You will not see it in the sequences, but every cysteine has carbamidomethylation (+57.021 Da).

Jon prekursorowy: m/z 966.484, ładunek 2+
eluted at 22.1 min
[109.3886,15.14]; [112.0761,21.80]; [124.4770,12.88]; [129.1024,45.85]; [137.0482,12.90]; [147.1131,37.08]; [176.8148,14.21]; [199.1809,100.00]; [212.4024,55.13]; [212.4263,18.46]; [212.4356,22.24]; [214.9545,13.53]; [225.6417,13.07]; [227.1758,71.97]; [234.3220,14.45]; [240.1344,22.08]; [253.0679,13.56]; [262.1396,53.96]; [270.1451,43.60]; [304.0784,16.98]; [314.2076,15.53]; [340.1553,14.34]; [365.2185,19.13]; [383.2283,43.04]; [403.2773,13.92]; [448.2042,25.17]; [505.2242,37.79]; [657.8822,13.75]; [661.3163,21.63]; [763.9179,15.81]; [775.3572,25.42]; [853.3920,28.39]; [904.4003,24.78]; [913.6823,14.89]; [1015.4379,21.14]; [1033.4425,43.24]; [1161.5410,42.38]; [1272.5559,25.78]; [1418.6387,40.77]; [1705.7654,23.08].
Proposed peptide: IISSIEQKEENK(fo)GGEDK
Conf.: 90%
Molecular formula: C80H134N22O33
Bonds covered: 12 of 16
Protein's organism: Homo sapiens
Measured neutral mass: 1930.953 Da
Order not fixed by the main ion series: S4-I5, E6-Q7, G14-E15
Ion assignments: 147.1131 (y1); 262.1396 (y2); 448.2042 (y4); 505.2242 (y5); 661.3163 (y6); 775.3572 (y7); 904.4003 (y8); 1033.4425 (y9); 1161.5410 (y10); 1418.6387 (y12); 853.3920 (y15^2+); 227.1758 (b2); 314.2076 (b3); 129.1024 (y1-18); 1015.4379 (y9-18); 383.2283 (b4-18); 199.1809 (a2)

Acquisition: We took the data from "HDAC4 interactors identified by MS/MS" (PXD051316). Organism of origin: Homo sapiens. Conditions of this sample: strain: SK-LMS-1; material: cell lysate; genotype: HDAC4-GFP expression; treatment: HDAC4-GFP pull-down (GFP-Trap beads); extract: immunoprecipitate, in-gel trypsin digest; method: nano LC-MS/MS, Top20 data-dependent acquisition. Proteolytic enzyme: trypsin. Fragmentation used: HCD.